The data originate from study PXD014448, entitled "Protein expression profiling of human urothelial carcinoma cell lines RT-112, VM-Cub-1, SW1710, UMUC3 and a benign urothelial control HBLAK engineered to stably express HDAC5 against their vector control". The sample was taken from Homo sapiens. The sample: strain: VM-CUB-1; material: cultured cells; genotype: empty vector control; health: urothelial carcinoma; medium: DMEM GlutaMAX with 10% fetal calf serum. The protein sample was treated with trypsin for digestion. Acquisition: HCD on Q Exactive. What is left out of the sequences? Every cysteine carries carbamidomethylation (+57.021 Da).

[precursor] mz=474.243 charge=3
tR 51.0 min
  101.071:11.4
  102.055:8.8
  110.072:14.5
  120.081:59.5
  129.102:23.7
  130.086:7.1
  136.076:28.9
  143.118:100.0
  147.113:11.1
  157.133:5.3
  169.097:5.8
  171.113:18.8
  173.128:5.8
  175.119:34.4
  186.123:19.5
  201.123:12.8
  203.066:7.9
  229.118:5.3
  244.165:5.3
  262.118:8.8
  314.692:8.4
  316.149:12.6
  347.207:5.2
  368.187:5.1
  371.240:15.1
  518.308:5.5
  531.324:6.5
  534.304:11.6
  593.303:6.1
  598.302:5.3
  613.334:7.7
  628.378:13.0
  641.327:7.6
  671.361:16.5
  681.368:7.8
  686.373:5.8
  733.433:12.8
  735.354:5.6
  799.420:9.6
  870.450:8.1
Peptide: no reliable match
Precursor neutral mass: 1419.707 Da